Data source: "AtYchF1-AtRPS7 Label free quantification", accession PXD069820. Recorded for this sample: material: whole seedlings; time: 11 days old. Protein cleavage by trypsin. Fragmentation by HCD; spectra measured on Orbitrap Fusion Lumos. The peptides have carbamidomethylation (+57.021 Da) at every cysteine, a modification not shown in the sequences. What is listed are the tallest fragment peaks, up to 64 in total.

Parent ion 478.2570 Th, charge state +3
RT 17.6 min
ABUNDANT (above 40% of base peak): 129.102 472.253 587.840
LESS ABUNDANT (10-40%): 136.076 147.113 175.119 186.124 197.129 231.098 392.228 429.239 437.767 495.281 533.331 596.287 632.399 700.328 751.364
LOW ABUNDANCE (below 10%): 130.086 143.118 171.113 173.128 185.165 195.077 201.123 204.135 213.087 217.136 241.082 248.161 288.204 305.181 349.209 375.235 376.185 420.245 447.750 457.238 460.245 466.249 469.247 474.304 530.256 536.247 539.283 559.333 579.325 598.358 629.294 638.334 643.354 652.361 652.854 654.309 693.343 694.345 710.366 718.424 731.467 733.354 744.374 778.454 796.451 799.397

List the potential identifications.
EEGKDRPFVLSR (confidence 0.99)

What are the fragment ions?
175.119 y1, 231.098 a2, 241.082 b2-H2O, 375.235 y3, 392.228 y10+++, 437.767 y7++, 472.253 p-H2O+++, 474.304 y4, 495.281 y8++, 559.333 y9++, 579.325 y10-NH3++, 587.840 y10++, 643.354 y11-H2O++, 652.361 y11++, 718.424 y6